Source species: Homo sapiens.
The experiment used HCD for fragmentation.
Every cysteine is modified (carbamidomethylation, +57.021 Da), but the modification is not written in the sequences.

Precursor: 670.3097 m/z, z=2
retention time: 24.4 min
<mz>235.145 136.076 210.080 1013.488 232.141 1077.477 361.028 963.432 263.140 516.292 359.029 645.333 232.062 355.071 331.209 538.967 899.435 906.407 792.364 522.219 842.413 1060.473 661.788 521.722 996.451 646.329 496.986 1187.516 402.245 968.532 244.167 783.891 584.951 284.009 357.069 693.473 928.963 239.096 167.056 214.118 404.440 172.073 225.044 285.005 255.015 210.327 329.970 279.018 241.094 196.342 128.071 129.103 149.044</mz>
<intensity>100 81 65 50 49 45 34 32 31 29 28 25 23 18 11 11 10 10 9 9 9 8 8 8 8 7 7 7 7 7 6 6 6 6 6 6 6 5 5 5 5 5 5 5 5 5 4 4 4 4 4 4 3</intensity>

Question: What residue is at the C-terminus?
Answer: It is arginine (R).

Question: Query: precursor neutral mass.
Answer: 1338.605 Da, found by subtracting 1.00728 from the m/z and multiplying the difference by 2.

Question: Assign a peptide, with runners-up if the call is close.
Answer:
#1 YVNGNM[+15.9949]ENAVGR [99%]

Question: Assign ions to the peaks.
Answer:
* 136.076 = immonium Y
* 172.073 = internal NG
* 214.118 = internal VN
* 232.141 = y2
* 235.145 = a2
* 263.140 = b2
* 331.209 = y3
* 402.245 = y4
* 516.292 = y5
* 645.333 = y6
* 661.788 = precursor-NH3^2
* 792.364 = y7
* 842.413 = y8-CH4SO
* 899.435 = y9-CH4SO
* 906.407 = y8
* 963.432 = y9
* 1077.477 = y10

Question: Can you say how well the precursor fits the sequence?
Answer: Taking 670.3066 as the calculated m/z, the error equals +4.6 ppm.

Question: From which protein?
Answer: Neprilysin (MME, P08473), residues 414 to 425.

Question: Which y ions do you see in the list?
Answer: y2, y3, y4, y5, y6, y7, y8, y9 and y10.

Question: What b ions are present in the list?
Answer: b2.